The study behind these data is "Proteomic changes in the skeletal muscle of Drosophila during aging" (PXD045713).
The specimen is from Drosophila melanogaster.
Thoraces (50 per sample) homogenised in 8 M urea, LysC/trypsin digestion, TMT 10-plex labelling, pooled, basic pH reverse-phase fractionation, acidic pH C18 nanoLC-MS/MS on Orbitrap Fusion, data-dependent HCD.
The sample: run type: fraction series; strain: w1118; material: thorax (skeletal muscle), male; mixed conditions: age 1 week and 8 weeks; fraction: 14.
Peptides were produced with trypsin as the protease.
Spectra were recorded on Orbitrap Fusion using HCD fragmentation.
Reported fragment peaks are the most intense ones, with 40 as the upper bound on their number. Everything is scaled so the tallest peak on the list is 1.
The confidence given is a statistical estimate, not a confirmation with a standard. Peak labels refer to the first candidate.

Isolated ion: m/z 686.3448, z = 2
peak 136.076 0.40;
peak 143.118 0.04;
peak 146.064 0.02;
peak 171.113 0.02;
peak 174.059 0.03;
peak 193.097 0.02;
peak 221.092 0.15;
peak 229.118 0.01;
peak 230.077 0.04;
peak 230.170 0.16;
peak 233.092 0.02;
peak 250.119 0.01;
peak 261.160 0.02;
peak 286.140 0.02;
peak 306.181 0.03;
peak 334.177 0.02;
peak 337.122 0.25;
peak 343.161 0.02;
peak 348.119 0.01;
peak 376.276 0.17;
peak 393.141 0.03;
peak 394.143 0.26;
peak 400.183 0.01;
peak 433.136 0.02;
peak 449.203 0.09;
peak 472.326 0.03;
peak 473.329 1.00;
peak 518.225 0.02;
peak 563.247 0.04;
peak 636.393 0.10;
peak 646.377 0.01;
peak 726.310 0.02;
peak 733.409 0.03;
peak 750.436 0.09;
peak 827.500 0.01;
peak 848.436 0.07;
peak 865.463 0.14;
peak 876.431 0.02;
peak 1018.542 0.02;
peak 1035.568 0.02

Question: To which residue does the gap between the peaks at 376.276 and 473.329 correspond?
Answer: Observed 97.053, residue mass 97.053, matched to proline (P).

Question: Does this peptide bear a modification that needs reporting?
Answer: Yes, namely acetylation on the N-terminus and a TMT 6/10/11-plex tag on K9.

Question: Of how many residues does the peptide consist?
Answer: A total of 9 residues.

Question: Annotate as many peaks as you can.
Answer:
473.329 y2
136.076 Y immonium
394.143 b3
337.122 b2
376.276 y1
230.170 cleaved tag
221.092 YG internal
865.463 y5
636.393 y3
449.203 YGID internal
750.436 y4
848.436 y5-NH3
143.118 GI-CO internal
230.077 DN internal
733.409 y4-NH3
393.141 DNY internal
174.059 b1
193.097 YG-CO internal
171.113 GI internal
146.064 a1
286.140 GID internal
334.177 YGI internal
1018.542 y7-NH3
343.161 IDN internal
1035.568 y7
229.118 ID internal
400.183 GIDN internal

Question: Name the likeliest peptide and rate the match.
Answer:
* [+42.0106]-MYGIDNYPK[+229.1629], very high